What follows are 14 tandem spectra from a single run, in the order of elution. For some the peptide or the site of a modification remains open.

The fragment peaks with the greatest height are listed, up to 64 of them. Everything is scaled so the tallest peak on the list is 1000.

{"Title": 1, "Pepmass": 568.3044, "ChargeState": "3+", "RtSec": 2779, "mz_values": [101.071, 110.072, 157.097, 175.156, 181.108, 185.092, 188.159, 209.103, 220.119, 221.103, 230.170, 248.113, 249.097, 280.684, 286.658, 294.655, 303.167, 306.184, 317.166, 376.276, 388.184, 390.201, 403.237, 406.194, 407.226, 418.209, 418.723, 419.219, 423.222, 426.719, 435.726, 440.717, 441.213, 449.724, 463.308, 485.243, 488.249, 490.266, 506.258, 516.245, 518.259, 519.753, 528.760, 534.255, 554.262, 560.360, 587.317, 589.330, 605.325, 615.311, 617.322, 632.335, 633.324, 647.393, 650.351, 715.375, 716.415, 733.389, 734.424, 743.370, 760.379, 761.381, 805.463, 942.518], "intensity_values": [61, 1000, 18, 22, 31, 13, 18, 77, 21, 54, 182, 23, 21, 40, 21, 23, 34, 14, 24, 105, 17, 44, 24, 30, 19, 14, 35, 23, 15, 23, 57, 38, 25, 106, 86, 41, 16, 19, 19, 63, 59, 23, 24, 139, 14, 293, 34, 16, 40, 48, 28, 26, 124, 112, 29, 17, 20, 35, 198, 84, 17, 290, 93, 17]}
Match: no confident match

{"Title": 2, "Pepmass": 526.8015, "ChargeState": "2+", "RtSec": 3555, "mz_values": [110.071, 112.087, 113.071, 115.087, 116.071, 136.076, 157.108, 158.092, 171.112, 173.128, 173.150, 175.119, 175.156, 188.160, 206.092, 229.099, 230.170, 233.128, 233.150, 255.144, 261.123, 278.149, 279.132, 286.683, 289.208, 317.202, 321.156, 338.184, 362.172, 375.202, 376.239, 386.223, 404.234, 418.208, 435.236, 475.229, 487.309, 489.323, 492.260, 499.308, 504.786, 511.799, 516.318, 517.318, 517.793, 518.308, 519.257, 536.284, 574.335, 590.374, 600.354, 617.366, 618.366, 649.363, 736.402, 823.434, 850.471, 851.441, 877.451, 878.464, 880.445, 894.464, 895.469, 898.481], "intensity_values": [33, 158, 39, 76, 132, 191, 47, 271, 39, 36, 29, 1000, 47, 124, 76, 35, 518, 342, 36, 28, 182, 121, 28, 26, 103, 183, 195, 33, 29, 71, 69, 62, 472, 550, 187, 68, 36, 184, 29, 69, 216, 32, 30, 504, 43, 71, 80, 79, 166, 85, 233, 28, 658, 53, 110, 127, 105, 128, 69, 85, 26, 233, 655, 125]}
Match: [TMT6plex]-SSITPYR
Est. probability: 99%
Monoisotopic mass: 1051.5865 Da
Share of listed intensity explained: 68%
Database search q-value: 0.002
Fragment matches: 175.119 = y1, 338.184 = y2, 435.236 = y3, 536.284 = y4, 649.363 = y5, 736.402 = y6, 317.202 = b1, 404.234 = b2, 517.318 = b3, 618.366 = b4, 157.108 = y1-H2O, 158.092 = y1-NH3, 321.156 = y2-NH3, 418.208 = y3-NH3, 519.257 = y4-NH3, 386.223 = b2-H2O, 499.308 = b3-H2O, 600.354 = b4-H2O, 289.208 = a1, 376.239 = a2, 489.323 = a3, 590.374 = a4, 517.793 = precursor-H2O++, 233.128 = PY-CO internal, 261.123 = PY internal, 362.172 = TPY internal, 112.087 = imm. R-NH3, 136.076 = imm. Y, 230.170 = intact tag

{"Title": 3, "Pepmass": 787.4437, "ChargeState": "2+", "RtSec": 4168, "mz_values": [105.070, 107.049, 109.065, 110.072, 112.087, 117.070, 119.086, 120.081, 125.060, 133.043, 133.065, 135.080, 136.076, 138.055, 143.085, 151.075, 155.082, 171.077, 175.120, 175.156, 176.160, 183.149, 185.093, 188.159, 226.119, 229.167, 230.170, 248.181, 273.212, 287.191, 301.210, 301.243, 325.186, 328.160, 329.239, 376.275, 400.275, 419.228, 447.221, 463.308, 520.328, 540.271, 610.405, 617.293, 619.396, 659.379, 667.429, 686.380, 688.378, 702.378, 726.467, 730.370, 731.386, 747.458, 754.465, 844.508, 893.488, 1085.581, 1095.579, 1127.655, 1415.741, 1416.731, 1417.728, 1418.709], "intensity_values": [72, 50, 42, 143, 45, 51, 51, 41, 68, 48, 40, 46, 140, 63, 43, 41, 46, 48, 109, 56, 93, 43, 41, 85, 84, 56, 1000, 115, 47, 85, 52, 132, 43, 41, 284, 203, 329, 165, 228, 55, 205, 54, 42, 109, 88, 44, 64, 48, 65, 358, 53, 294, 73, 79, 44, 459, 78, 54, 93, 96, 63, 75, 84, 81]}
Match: [TMT6plex]-GC[Carbamidomethyl]P[Oxidation]GLPGAVGSK[TMT6plex]
Est. probability: 75%
Fragment matches: 376.275 = y1, 463.308 = y2, 520.328 = y3, 619.396 = y4, 747.458 = y6, 844.508 = y7, 1127.655 = y10, 287.191 = b1, 447.221 = b2, 617.293 = b4, 730.370 = b5, 419.228 = a2, 702.378 = a5, 226.119 = PGA internal, 325.186 = GLPG internal, 133.043 = imm. C(cam), 230.170 = intact tag

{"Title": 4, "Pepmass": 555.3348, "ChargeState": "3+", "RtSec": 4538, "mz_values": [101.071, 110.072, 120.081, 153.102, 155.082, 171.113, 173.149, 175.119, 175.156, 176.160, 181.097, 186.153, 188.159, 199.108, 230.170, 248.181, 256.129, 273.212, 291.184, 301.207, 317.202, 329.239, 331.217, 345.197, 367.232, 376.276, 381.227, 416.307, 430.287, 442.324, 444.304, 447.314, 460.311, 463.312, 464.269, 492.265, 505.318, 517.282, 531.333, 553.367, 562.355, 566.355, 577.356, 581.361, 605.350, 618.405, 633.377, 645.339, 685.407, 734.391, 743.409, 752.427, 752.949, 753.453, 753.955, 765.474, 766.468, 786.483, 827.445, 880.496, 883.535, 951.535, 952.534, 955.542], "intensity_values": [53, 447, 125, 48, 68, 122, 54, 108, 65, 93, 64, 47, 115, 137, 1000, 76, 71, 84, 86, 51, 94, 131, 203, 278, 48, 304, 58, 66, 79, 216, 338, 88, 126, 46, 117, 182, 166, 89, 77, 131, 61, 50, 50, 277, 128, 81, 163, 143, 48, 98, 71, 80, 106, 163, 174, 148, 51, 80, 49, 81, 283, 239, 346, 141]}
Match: [TMT6plex]-TLHPTPGTLVQLR at M+2
Est. probability: 90%
Monoisotopic mass: 1660.9827 Da
Share of listed intensity explained: 36%
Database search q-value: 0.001
Fragment matches: 175.119 = y1, 786.483 = y7, 883.535 = y8, 331.217 = b1, 444.304 = b2, 581.361 = b3, 291.184 = b3++, 381.227 = b5-H2O++, 416.307 = a2, 553.367 = a3, 256.129 = TPG internal, 101.071 = imm. Q, 110.072 = imm. H, 230.170 = intact tag

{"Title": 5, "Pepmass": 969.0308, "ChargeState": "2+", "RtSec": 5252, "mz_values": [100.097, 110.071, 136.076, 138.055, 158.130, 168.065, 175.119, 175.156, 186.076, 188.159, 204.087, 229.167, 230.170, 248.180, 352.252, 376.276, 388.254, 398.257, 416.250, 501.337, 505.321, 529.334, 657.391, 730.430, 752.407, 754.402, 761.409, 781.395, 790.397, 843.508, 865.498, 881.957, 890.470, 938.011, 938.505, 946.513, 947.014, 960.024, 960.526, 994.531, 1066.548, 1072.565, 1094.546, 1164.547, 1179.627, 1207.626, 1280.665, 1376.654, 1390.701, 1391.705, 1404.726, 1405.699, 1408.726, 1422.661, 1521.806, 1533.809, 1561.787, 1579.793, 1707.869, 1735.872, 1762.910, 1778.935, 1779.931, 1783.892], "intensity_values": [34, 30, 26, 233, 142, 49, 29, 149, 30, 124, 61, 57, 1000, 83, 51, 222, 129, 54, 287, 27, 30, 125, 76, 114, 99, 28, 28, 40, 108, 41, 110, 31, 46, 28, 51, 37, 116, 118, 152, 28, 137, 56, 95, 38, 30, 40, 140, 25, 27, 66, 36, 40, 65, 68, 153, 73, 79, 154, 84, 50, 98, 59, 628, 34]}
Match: [TMT6plex]-WLQGTQELPQEK[TMT6plex], carrying a sodium ion in place of a proton (+21.982 Da) at an undetermined site
Est. probability: 90%
Fragment matches: 376.276 = y1, 505.321 = y2, 730.430 = y4, 843.508 = y5, 994.531 = y6, 1280.665 = y9, 1408.726 = y10, 1521.806 = y11, 761.409 = y11++, 416.250 = b1, 529.334 = b2, 657.391 = b3, 1094.546 = b7, 1207.626 = b8, 1561.787 = b11, 1391.705 = y10-NH3, 752.407 = y11-H2O++, 388.254 = a1, 501.337 = a2, 1066.548 = a7, 1179.627 = a8, 960.024 = precursor-H2O++, 230.170 = intact tag, 960.526 = precursor-H2O++ 13C

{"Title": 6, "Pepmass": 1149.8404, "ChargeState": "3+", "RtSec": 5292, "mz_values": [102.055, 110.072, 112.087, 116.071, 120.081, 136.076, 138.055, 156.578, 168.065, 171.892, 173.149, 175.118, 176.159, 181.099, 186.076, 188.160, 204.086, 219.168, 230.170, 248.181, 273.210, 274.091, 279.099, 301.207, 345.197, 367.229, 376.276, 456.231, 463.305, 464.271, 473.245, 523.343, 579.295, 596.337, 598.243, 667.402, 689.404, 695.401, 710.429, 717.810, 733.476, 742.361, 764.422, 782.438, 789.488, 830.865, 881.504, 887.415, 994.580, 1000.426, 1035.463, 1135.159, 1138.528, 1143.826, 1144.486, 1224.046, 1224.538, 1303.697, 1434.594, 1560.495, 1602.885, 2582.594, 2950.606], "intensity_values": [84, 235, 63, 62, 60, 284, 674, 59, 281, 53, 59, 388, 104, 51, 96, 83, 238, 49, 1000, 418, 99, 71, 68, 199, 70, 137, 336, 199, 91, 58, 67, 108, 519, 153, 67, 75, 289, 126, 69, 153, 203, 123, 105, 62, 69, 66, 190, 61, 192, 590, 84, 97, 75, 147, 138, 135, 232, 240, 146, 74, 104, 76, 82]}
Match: [TMT6plex]-AYDYYETEEFTIEEYRDPC[Carbamidomethyl]SAESGHR at M+1
Est. probability: 90%
Monoisotopic mass: 3445.4884 Da
Share of listed intensity explained: 44%
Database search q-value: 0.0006
Fragment matches: 175.118 = y1, 456.231 = y4, 1000.426 = y9, 717.810 = y12++, 301.207 = b1, 464.271 = b2, 579.295 = b3, 742.361 = b4, 1224.046 = b17++, 887.415 = b5-H2O, 273.210 = a1, 1143.826 = precursor-NH3+++, 102.055 = imm. E, 110.072 = imm. H, 112.087 = imm. R-NH3, 120.081 = imm. F, 136.076 = imm. Y, 230.170 = intact tag, 1224.538 = b17++ 13C

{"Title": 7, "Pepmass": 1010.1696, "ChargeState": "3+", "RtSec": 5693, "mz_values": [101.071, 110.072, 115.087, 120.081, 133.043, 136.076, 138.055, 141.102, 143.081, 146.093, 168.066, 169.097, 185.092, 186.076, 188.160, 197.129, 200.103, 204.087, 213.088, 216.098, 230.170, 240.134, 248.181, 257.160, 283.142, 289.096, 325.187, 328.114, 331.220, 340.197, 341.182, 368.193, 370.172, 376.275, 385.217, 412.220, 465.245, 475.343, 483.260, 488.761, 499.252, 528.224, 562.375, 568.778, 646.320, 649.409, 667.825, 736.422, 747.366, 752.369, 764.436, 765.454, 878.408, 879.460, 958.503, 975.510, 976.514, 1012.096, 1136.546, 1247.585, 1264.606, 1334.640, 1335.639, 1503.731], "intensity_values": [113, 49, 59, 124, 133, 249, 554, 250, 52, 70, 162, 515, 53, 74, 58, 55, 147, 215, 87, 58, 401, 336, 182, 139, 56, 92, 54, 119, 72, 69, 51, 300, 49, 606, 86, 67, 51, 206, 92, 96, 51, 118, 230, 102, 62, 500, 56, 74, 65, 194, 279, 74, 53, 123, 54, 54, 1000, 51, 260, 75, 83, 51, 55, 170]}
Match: AATGSLYTMSSQLTLPAAQC[Carbamidomethyl]PDDSSVK[TMT6plex]
Est. probability: 90%
Monoisotopic mass: 3027.4732 Da
Share of listed intensity explained: 75%
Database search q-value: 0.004
Fragment matches: 376.275 = y1, 475.343 = y2, 562.375 = y3, 649.409 = y4, 764.436 = y5, 879.460 = y6, 976.514 = y7, 488.761 = y7++, 1136.546 = y8, 568.778 = y8++, 1264.606 = y9, 1335.639 = y10, 1503.731 = y12, 752.369 = y12++, 143.081 = b2, 958.503 = y7-H2O, 1247.585 = y9-NH3, 283.142 = b4-H2O, 370.172 = b5-H2O, 483.260 = b6-H2O, 646.320 = b7-H2O, 747.366 = b8-H2O, 878.408 = b9-H2O, 115.087 = a2, 141.102 = PA-CO internal, 169.097 = PA internal, 185.092 = PD-CO internal, 200.103 = AQ internal, 213.088 = PD internal, 216.098 = SQ internal, 240.134 = PAA internal, 289.096 = QC[Carbamidomethyl] internal, 328.114 = PDD internal, 368.193 = PAAQ internal, 528.224 = PAAQC[Carbamidomethyl] internal, 101.071 = imm. Q, 133.043 = imm. C(cam), 136.076 = imm. Y, 230.170 = intact tag

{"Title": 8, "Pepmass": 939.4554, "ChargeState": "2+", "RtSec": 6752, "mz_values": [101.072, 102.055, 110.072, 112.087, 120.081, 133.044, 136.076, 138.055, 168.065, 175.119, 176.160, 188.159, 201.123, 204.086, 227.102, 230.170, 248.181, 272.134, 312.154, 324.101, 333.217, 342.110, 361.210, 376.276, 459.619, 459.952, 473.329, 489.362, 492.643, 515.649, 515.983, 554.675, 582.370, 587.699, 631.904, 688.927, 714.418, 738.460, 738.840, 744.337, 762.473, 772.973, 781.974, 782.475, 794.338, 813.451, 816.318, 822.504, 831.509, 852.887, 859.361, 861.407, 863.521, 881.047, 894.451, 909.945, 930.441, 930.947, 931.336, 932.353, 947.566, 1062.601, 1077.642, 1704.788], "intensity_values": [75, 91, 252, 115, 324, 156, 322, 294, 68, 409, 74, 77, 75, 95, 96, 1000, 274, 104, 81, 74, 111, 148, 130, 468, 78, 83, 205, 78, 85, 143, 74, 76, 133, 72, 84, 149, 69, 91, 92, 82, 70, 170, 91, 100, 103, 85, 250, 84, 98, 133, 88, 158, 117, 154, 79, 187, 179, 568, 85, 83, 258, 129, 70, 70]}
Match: [TMT6plex]-MSC[Carbamidomethyl]ADDFLSVVLNR and a sodium ion in place of a proton (+21.982 Da), position not fixed by the fragments
Est. probability: 40%
Fragment matches: 175.119 = y1, 947.566 = y8, 1062.601 = y9, 361.210 = b1, 816.318 = b5, 931.336 = b6, 272.134 = y2-NH3, 333.217 = a1, 930.441 = precursor-H2O++, 930.947 = precursor-NH3++, 112.087 = imm. R-NH3, 120.081 = imm. F, 133.044 = imm. C(cam), 230.170 = intact tag

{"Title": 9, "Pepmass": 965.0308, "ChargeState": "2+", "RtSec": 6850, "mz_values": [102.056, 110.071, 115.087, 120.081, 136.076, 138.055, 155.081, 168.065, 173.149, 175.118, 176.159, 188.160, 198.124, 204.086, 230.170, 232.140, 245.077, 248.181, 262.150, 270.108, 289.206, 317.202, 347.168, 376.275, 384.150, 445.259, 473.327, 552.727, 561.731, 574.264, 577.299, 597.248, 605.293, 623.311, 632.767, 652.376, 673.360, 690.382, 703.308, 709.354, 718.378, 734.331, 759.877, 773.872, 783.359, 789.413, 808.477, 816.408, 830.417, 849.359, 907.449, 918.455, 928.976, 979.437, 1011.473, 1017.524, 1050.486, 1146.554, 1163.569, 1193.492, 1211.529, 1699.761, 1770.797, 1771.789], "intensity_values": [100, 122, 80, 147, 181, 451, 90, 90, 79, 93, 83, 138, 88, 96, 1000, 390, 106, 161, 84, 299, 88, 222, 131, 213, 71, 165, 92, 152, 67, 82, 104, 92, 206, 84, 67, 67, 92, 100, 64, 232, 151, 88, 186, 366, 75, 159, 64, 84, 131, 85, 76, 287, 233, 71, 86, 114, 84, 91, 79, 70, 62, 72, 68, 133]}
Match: [TMT6plex]-NDDEYLALIFEK[TMT6plex] at M+1
Est. probability: 70%
Fragment matches: 376.275 = y1, 652.376 = y3, 574.264 = b3, 703.308 = b4, 979.437 = b6, 1050.486 = b7, 1163.569 = b8, 1146.554 = b8-NH3, 102.056 = imm. E, 120.081 = imm. F, 136.076 = imm. Y, 230.170 = intact tag

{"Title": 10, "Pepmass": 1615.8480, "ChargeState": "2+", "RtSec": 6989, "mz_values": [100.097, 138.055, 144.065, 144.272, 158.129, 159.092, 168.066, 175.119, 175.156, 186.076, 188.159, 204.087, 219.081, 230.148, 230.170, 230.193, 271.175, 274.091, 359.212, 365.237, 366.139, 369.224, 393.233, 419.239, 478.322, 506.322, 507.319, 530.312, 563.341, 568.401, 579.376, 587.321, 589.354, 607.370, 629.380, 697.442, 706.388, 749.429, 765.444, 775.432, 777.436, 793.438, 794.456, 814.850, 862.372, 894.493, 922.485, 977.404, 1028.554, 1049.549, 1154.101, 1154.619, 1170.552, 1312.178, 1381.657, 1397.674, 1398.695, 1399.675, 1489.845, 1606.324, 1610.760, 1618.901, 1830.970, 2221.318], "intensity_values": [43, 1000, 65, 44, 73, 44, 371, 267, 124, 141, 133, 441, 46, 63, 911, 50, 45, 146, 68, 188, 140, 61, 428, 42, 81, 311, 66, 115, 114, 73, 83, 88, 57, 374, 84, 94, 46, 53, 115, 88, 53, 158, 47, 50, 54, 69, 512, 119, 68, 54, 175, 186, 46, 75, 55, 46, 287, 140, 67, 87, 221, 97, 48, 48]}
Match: [TMT6plex]-YLTWEPLK[TMT6plex]EPDQTNMFAVTSMLR at M+2
Est. probability: 99%
Monoisotopic mass: 3227.6765 Da
Share of listed intensity explained: 53%
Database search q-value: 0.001
Fragment matches: 175.119 = y1, 419.239 = y3, 706.388 = y6, 777.436 = y7, 1398.695 = y12, 1610.760 = y14, 1154.101 = y18++, 393.233 = b1, 506.322 = b2, 607.370 = b3, 793.438 = b4, 922.485 = b5, 1618.901 = b9, 1830.970 = b11, 271.175 = y2-NH3, 1381.657 = y12-NH3, 589.354 = b3-H2O, 775.432 = b4-H2O, 365.237 = a1, 478.322 = a2, 579.376 = a3, 765.444 = a4, 894.493 = a5, 1606.324 = precursor-NH3++, 568.401 = PLK[TMT6plex] internal, 697.442 = EPLK[TMT6plex] internal, 159.092 = imm. W, 230.170 = intact tag

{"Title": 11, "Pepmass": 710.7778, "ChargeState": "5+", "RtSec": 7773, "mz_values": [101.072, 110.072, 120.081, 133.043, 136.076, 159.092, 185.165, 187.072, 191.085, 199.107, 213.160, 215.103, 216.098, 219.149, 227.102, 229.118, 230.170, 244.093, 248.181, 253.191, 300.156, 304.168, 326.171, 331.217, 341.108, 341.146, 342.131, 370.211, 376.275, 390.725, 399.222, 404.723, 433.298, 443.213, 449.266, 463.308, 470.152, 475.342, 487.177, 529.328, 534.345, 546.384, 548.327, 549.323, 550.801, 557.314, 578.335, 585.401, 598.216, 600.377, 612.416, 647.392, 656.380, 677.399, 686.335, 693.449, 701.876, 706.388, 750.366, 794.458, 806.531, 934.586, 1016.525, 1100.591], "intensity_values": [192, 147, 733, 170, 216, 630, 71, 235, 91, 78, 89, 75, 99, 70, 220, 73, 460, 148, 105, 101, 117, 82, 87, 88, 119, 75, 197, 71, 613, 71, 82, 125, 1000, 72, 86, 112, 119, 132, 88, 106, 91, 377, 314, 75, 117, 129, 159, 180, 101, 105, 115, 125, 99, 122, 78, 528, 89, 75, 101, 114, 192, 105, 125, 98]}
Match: [TMT6plex]-TPEVTC[Carbamidomethyl]VVLDLGREDPEVQISWFVDGK[TMT6plex] at M+3
Est. probability: 70%
Alternative assignments: [TMT6plex]-TPEVTC[Carbamidomethyl]VVLDLGREDPEVQ[Deamidated]ISWFVDGK[TMT6plex] at M+2, probability 20%
Fragment matches for the first candidate: 376.275 = y1, 433.298 = y2, 548.327 = y3, 647.392 = y4, 794.458 = y5, 331.217 = b1, 557.314 = b3, 656.380 = b4, 1016.525 = b7, 326.171 = PEV internal, 342.131 = EDP internal, 399.222 = LDLG internal, 101.072 = imm. Q, 120.081 = imm. F, 133.043 = imm. C(cam), 159.092 = imm. W, 230.170 = intact tag

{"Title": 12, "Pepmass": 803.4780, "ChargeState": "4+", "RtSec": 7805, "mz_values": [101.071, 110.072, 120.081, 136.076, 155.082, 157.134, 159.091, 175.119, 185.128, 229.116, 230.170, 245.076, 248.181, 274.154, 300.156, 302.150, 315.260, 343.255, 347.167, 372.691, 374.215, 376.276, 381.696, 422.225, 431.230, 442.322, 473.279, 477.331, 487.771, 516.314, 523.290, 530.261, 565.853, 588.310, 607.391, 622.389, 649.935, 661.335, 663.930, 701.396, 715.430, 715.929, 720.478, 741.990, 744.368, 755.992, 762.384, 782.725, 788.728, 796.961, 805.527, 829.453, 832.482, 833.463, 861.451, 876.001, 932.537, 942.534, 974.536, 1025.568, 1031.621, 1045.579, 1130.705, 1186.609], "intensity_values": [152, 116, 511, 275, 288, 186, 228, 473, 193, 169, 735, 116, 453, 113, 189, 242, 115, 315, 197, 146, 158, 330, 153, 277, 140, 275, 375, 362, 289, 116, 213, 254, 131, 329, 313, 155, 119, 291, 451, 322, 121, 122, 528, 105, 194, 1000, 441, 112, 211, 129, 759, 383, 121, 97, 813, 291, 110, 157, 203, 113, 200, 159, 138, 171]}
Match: [TMT6plex]-IVPGK[TMT6plex]PYILAVPGFLDEIQLDVQAR at M+1
Est. probability: 99%
Monoisotopic mass: 3208.8630 Da
Share of listed intensity explained: 57%
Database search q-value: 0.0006
Fragment matches: 175.119 = y1, 374.215 = y3, 473.279 = y4, 588.310 = y5, 701.396 = y6, 829.453 = y7, 942.534 = y8, 1186.609 = y10, 343.255 = b1, 442.322 = b2, 477.331 = b5++, 607.391 = b7++, 663.930 = b8++, 720.478 = b9++, 755.992 = b10++, 805.527 = b11++, 315.260 = a1, 155.082 = PG internal, 157.134 = LA-CO internal, 185.128 = LA internal, 229.116 = LD internal, 245.076 = DE internal, 302.150 = PGF internal, 530.261 = PGFLD internal, 101.071 = imm. Q, 120.081 = imm. F, 136.076 = imm. Y, 230.170 = intact tag

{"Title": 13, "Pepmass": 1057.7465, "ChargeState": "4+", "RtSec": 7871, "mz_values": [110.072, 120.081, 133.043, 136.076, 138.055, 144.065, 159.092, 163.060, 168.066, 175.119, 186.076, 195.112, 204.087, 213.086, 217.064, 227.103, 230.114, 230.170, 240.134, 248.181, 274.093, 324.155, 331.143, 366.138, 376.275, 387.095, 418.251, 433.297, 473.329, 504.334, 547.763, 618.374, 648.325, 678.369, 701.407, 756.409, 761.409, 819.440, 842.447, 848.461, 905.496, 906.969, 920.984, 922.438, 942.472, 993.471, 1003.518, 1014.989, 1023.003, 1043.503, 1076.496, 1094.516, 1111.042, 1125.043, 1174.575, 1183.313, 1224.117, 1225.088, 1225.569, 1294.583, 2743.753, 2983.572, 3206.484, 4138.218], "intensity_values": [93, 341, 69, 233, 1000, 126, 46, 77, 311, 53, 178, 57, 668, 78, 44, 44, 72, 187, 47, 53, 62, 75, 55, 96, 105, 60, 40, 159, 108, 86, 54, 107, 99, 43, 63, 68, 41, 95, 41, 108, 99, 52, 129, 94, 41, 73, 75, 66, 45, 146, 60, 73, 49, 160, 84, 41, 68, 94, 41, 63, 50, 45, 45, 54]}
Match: [TMT6plex]-YLGDEDATMSILDISMM[Oxidation]TGFSPDTC[Carbamidomethyl]DLNQLSSGIER
Est. probability: 40%
Alternative assignments: [TMT6plex]-YLGDEDATMSILDISM[Oxidation]MTGFSPDTC[Carbamidomethyl]DLNQLSSGIER, probability 40%; [TMT6plex]-YLGDEDATMSILDISMMTGFSP[Oxidation]DTC[Carbamidomethyl]DLNQLSSGIER, probability 5%
Fragment matches for the first candidate: 175.119 = y1, 648.325 = y6, 761.409 = y7, 1003.518 = y9, 678.369 = b4, 922.438 = b6, 993.471 = b7, 1094.516 = b8, 1225.569 = b9, 1076.496 = b8-H2O, 1294.583 = b10-H2O, 120.081 = imm. F, 133.043 = imm. C(cam), 136.076 = imm. Y, 230.170 = intact tag

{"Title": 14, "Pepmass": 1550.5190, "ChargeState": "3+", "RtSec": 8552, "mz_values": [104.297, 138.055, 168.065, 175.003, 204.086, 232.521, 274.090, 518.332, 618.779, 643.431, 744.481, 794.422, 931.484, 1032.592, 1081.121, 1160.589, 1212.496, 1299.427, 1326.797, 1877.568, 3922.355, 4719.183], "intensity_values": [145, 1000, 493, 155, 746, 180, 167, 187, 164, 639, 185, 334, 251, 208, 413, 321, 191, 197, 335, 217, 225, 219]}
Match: [TMT6plex]-SGLNSGWTQLSNLLEVTGAESLPPPLLSTEPVSWITPGLK[TMT6plex] at M+2
Est. probability: 60%
Fragment matches: 643.431 = y4, 744.481 = y5, 1326.797 = y10, 1032.592 = y17++, 1081.121 = y18++, 931.484 = b7, 1160.589 = b9, 518.332 = PPPLL internal

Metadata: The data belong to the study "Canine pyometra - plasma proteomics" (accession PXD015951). The material is from Canis lupus familiaris. Plasma proteome profiles of dogs with pyometra, a uterine inflammatory disease from secondary bacterial infection, were compared with clinically healthy dogs. Six healthy and six affected bitches were analysed with TMT sixplex labelling, with a pooled internal standard in each set. The sample: material: blood plasma. Proteolysis was carried out with trypsin. For these measurements the instrument was Q Exactive Plus.